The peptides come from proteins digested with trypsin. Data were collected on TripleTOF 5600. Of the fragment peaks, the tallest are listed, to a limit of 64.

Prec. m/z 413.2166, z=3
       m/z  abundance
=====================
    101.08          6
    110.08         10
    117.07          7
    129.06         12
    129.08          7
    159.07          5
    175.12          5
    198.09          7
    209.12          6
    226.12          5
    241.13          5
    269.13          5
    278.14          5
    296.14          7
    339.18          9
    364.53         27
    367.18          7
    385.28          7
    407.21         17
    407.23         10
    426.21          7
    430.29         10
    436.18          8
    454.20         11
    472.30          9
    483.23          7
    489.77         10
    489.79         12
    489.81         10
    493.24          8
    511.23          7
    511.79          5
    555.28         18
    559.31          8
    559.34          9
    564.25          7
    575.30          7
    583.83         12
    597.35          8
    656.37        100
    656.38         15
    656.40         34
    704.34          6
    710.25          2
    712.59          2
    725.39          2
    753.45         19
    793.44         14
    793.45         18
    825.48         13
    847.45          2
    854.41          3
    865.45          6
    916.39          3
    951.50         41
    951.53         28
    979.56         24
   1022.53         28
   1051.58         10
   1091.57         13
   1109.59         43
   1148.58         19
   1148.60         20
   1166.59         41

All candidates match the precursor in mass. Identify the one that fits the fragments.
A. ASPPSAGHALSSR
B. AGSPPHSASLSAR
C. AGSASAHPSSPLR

C, namely AGSASAHPSSPLR. Count the b and y ions that match: 4 for A, 6 for B and 11 for C.

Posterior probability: 99%
Annotated peaks: y1 at 175.12, y4 at 472.30, y5 at 559.31, y6 at 656.37, y7 at 793.44, y9 at 951.50, y10 at 1022.53, y11 at 1109.59, y11²⁺ at 555.28, y12 at 1166.59, b2 at 129.06, y8-NH3 at 847.45, y11-H2O at 1091.57, y12-H2O at 1148.58, b3-H2O at 198.09, b4-H2O at 269.13, b7-H2O at 564.25, parent-H2O³⁺ at 407.21, internal SA at 159.07